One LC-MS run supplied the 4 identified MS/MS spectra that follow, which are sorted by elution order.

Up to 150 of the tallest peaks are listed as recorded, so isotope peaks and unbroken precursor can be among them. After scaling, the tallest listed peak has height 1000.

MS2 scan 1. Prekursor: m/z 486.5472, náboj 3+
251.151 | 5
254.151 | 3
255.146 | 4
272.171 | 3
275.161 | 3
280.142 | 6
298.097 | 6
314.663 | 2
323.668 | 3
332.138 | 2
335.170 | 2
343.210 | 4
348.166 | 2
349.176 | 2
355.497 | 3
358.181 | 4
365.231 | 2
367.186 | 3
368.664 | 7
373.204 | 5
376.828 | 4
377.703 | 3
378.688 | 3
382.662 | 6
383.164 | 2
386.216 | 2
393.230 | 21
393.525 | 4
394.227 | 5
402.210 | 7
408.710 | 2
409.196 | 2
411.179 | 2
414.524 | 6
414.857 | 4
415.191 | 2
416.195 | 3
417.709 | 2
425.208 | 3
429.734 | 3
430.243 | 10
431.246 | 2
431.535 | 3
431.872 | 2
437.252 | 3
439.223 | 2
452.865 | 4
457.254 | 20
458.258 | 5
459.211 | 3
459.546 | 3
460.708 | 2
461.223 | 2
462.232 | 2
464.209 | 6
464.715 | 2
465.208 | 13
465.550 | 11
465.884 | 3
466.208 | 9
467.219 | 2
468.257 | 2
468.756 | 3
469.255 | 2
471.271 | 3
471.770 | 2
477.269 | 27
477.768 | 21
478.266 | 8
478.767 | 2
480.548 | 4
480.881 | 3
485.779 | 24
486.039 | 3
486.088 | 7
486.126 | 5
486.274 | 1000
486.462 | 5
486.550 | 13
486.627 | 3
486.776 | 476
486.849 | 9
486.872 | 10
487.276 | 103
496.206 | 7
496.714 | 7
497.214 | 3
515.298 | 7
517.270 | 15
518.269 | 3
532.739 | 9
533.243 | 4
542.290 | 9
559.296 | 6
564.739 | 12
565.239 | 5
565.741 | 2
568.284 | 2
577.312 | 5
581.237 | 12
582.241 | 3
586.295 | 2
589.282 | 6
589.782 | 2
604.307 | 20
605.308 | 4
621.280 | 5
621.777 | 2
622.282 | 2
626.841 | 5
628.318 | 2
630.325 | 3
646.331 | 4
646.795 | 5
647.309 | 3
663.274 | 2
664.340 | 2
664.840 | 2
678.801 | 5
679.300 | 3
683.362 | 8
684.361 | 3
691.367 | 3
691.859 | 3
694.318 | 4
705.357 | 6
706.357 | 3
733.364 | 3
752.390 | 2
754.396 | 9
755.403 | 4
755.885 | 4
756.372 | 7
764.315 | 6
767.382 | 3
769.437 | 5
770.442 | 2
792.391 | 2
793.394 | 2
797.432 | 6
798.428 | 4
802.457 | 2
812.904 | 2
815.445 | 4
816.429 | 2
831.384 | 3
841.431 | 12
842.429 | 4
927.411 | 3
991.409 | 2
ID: TDLHC[+57.0215]HLDGSM[+15.9949]R (confidence 90%)
Measured neutral mass: 1456.620 Da
Explained peaks: 486.550 [parent(3+)], 581.237 [y(5)], 564.739 [y(9)(2+)], 532.739 [y(9)-64(2+)], 496.206 [y(8)(2+)], 402.210 [y(4)-64], 382.662 [b(6)(2+)], 589.282 [y(10)-64(2+)], 414.524 [y(10)(3+)], 764.315 [b(6)], 464.209 [y(8)-64(2+)], 621.280 [y(10)(2+)], 565.239 [y(9)(2+)+i], 646.795 [y(11)-64(2+)], 678.801 [y(11)(2+)], 480.548 [parent-18(3+)], 414.857 [y(10)(3+)+i], 533.243 [y(9)-64(2+)+i], 376.828 [y(9)(3+)], 694.318 [y(6)], 452.865 [y(11)(3+)], 582.241 [y(5)+i], 630.325 [y(6)-64], 831.384 [y(7)], 767.382 [y(7)-64], 480.881 [parent-18(3+)+i], 416.195 [y(7)(2+)], 927.411 [y(8)-64], 679.300 [y(11)(2+)+i], 467.219 [b(4)], 621.777 [y(10)(2+)+i], 622.282 [y(10)(2+)+2i], 383.164 [b(6)(2+)+i], 415.191 [y(10)(3+)+2i], 565.741 [y(9)(2+)+2i], 991.409 [y(8)], 589.782 [y(10)-64(2+)+i], 464.715 [y(8)-64(2+)+i]
Apparently also in the isolation window: HAALPSSSTSSSAPR/3 at m/z 485.91, with 272.171 [y(2)], 280.142 [b(3)], 343.210 [y(3)], 430.243 [y(4)], 517.270 [y(5)], 577.312 [b(6)], 604.307 [y(6)], 664.340 [b(7)], 705.357 [y(7)], 792.391 [y(8)]

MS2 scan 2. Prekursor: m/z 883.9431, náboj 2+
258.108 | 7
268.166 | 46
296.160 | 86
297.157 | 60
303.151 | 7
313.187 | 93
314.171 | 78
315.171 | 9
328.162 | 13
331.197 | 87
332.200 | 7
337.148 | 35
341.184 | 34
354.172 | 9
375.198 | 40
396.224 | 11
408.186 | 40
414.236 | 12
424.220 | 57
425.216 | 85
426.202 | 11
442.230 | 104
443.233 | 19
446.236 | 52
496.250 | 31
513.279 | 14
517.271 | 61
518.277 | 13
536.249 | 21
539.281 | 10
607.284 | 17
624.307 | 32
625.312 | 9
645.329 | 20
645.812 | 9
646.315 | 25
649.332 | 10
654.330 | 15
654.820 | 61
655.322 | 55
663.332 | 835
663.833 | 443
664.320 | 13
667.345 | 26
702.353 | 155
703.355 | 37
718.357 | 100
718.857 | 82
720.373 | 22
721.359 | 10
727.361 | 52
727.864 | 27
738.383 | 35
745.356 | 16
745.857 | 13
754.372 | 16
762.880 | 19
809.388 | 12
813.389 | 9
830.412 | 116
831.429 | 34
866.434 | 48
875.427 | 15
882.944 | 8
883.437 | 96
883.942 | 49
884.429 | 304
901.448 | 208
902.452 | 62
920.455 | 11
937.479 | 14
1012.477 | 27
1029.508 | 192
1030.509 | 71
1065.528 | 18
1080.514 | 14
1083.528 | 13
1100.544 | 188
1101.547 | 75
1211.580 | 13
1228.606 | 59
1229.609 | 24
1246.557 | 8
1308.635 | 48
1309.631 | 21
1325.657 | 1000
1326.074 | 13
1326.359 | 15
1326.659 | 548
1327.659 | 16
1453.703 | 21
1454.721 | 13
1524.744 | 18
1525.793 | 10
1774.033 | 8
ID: ELAQPQAQAQGQAAEAR (confidence 99%)
Measured neutral mass: 1765.872 Da
Explained peaks: 1325.657 [y(13)], 663.332 [y(13)(2+)], 1326.659 [y(13)+i], 663.833 [y(13)(2+)+i], 901.448 [y(9)], 1029.508 [y(10)], 1100.544 [y(11)], 702.353 [y(7)], 830.412 [y(8)], 442.230 [b(4)], 718.357 [y(14)-18(2+)], 313.187 [LAQ internal], 296.160 [b(3)-18], 425.216 [AQPQ internal], 718.857 [y(14)-18(2+)+i], 314.171 [b(3)], 1101.547 [y(11)+i], 1030.509 [y(10)+i], 902.452 [y(9)+i], 654.820 [y(13)-17(2+)], 517.271 [y(5)], 297.157 [AQP internal], 1228.606 [y(12)], 424.220 [b(4)-18], 655.322 [y(13)-17(2+)+i], 446.236 [y(4)], 727.361 [y(14)(2+)], 883.942 [parent(2+)], 1308.635 [y(13)-17], 866.434 [b(8)], 375.198 [y(3)], 703.355 [y(7)+i], 738.383 [b(7)], 624.307 [PQAQAQ internal], 496.250 [PQAQA internal], 727.864 [y(14)(2+)+i], 1012.477 [y(10)-17], 667.345 [b(6)], 1229.609 [y(12)+i], 720.373 [b(7)-18], 1453.703 [y(14)], 1309.631 [y(13)-17+i], 645.329 [y(6)], 443.233 [b(4)+i], 762.880 [y(15)(2+)], 1065.528 [b(10)], 1524.744 [y(15)], 754.372 [y(15)-17(2+)], 1327.659 [y(13)+2i], 654.330 [y(13)-18(2+)], 875.427 [parent-17(2+)], 937.479 [b(9)], 1211.580 [y(12)-17], 518.277 [y(5)+i], 328.162 [QAQ internal], 1083.528 [y(11)-17], 414.236 [a(4)], 920.455 [b(9)-17], 649.332 [b(6)-18], 539.281 [b(5)], 721.359 [b(7)-17], 813.389 [y(8)-17], 625.312 [PQAQAQ internal+i]

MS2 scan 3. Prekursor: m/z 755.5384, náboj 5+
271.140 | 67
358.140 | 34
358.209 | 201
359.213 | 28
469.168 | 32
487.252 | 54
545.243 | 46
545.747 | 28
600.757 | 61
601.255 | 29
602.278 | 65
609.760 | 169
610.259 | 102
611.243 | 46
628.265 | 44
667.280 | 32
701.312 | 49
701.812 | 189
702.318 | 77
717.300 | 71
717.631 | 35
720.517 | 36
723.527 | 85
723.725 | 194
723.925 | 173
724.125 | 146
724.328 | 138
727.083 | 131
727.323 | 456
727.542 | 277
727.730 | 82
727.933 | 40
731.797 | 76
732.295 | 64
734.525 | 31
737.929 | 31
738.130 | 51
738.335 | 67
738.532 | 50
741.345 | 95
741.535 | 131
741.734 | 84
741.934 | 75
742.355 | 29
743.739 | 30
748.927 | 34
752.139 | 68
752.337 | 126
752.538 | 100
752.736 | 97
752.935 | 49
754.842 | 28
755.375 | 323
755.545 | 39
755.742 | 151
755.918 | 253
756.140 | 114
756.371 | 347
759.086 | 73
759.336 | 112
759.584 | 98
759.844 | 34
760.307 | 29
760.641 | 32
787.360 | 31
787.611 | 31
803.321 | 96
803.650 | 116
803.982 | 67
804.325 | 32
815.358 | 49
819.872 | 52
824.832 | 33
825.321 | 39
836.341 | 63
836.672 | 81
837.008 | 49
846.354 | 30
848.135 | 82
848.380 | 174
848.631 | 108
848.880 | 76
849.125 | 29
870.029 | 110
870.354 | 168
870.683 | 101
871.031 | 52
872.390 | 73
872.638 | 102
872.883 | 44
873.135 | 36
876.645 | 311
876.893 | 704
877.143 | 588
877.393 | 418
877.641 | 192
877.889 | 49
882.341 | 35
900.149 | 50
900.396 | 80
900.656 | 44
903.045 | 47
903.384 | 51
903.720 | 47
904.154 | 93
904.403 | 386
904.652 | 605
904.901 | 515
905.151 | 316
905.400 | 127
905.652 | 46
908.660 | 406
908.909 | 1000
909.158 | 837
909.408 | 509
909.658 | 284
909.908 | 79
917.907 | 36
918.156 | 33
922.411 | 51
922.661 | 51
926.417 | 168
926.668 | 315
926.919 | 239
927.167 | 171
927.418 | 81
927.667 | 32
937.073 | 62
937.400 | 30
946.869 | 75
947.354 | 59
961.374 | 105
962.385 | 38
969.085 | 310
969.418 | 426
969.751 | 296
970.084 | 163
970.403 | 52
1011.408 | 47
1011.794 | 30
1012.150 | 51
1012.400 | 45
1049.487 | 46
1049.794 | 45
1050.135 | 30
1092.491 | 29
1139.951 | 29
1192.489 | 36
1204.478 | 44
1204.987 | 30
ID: AAQNNEIKPTVTVEEEKEDADEDEKDEDDEPGGK (confidence 99%)
Measured neutral mass: 3772.656 Da
Explained peaks: 969.418 [y(26)(3+)+i], 969.085 [y(26)(3+)], 969.751 [y(26)(3+)+2i], 358.209 [y(4)], 609.760 [y(11)(2+)], 970.084 [y(26)(3+)+3i], 755.742 [parent(5+)+i], 724.328 [b(7)-17], 752.337 [parent-17(5+)+i], 803.650 [y(21)(3+)+i], 870.029 [y(23)(3+)], 961.374 [y(9)], 610.259 [y(11)(2+)+i], 752.538 [parent-17(5+)+2i], 752.736 [parent-17(5+)+3i], 803.321 [y(21)(3+)], 741.345 [b(7)], 836.672 [y(22)(3+)+i], 731.797 [y(13)(2+)], 946.869 [y(17)(2+)], 717.300 [y(7)], 752.139 [parent-17(5+)], 271.140 [b(3)], 803.982 [y(21)(3+)+2i], 602.278 [y(6)], 732.295 [y(13)(2+)+i], 836.341 [y(22)(3+)], 600.757 [y(11)-18(2+)], 487.252 [y(5)], 903.384 [y(24)(3+)+i], 837.008 [y(22)(3+)+2i], 903.720 [y(24)(3+)+2i], 903.045 [y(24)(3+)], 1049.487 [y(28)(3+)], 611.243 [b(6)-17], 545.243 [y(10)(2+)], 1204.478 [y(21)(2+)], 628.265 [b(6)], 755.545 [parent(5+)], 962.385 [y(9)+i], 882.341 [y(16)(2+)], 824.832 [y(15)(2+)], 667.280 [y(12)(2+)], 760.641 [y(20)(3+)+i], 1204.987 [y(21)(2+)+i], 1011.794 [y(27)(3+)], 846.354 [y(8)], 1139.951 [y(20)(2+)], 1092.491 [y(29)(3+)], 601.255 [y(11)-18(2+)+i], 760.307 [y(20)(3+)], 359.213 [y(4)+i], 545.747 [y(10)(2+)+i]

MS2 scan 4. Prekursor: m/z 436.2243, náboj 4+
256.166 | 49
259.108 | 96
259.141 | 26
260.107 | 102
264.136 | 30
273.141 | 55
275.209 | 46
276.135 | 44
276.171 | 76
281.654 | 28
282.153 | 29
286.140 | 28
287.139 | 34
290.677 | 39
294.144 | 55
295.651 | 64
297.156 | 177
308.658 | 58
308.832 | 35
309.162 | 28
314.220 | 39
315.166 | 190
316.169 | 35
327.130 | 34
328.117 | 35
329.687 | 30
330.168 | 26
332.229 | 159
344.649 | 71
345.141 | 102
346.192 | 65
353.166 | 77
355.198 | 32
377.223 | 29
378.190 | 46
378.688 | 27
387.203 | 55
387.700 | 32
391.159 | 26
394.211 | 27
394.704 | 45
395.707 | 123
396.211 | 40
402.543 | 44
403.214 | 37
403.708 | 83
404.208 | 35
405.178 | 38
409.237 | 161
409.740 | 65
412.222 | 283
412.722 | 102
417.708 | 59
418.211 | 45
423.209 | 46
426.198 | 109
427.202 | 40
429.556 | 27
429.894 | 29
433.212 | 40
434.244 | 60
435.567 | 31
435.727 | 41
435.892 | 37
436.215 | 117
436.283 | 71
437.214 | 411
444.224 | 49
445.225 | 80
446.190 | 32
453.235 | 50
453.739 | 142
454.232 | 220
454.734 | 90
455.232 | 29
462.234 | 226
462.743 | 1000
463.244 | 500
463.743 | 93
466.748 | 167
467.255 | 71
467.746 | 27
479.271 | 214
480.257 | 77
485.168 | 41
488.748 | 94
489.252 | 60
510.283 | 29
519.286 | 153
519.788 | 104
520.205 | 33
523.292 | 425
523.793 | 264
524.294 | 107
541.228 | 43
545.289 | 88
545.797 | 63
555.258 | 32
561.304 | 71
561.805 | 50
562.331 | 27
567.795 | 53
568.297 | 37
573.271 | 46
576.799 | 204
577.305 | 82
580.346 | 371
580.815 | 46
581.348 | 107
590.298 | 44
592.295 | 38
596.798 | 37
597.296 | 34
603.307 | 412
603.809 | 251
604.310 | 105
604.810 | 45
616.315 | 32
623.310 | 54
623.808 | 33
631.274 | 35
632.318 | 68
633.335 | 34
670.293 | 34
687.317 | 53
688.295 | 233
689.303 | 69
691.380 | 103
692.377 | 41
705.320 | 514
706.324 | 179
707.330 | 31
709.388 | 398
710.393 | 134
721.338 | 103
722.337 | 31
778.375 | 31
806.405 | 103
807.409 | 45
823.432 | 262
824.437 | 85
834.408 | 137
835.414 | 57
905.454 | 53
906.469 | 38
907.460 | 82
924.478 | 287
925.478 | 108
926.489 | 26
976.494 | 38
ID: GKEFQDITNETFKGK (confidence 98%)
Measured neutral mass: 1740.868 Da
Explained peaks: 462.743 [y(8)(2+)], 705.320 [b(6)], 463.244 [y(8)(2+)+i], 709.388 [y(6)], 580.346 [y(5)], 924.478 [y(8)], 412.222 [y(7)(2+)], 823.432 [y(7)], 688.295 [b(6)-17], 462.234 [b(4)], 454.232 [y(8)-17(2+)], 576.799 [y(10)(2+)], 315.166 [b(3)], 706.324 [b(6)+i], 297.156 [b(3)-18], 332.229 [y(3)], 519.286 [y(9)(2+)], 453.739 [y(8)-18(2+)], 710.393 [y(6)+i], 925.478 [y(8)+i], 581.348 [y(5)+i], 519.788 [y(9)(2+)+i], 691.380 [y(6)-18], 806.405 [y(7)-17], 412.722 [y(7)(2+)+i], 345.141 [TNE internal], 463.743 [y(8)(2+)+2i], 454.734 [y(8)-17(2+)+i], 824.437 [y(7)+i], 403.708 [y(7)-17(2+)], 907.460 [y(8)-17], 577.305 [y(10)(2+)+i], 353.166 [b(6)(2+)], 276.171 [FK internal], 344.649 [b(6)-17(2+)], 689.303 [b(6)-17+i], 632.318 [y(11)-17(2+)], 346.192 [y(6)-18(2+)], 295.651 [b(5)(2+)], 687.317 [b(6)-18], 567.795 [y(10)-18(2+)], 444.224 [b(4)-18], 573.271 [b(5)-17], 807.409 [y(7)-17+i], 590.298 [b(5)], 276.135 [FQ internal], 692.377 [y(6)-18+i], 290.677 [y(5)(2+)], 314.220 [y(3)-18], 405.178 [EFQ internal], 906.469 [y(8)-18], 403.214 [y(7)-18(2+)], 568.297 [y(10)-18(2+)+i], 404.208 [y(7)-17(2+)+i], 316.169 [b(3)+i], 308.832 [y(8)(3+)], 287.139 [b(5)-17(2+)], 327.130 [TNE-18 internal], 520.205 [EFQD internal], 355.198 [y(6)(2+)], 446.190 [TNET internal], 707.330 [b(6)+2i], 510.283 [y(9)-18(2+)], 455.232 [y(8)-17(2+)+2i], 562.331 [y(5)-18], 926.489 [y(8)+2i], 391.159 [FQD internal], 330.168 [DIT internal]

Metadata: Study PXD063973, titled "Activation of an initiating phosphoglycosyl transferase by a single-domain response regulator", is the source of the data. The sample was taken from Myxococcus xanthus DK 1622. Cells grown exponentially in 1% CTT broth; whole-cell SLS lysis, trypsin digest and DIA, or biotin labelling, streptavidin pull-down and on-bead digest with DDA; nanoLC C18, Orbitrap Exploris 480, HCD. Sample details: strain: DK1622 background; material: cells. Digestion enzyme: trypsin. Data were collected with HCD fragmentation on Orbitrap Exploris 480.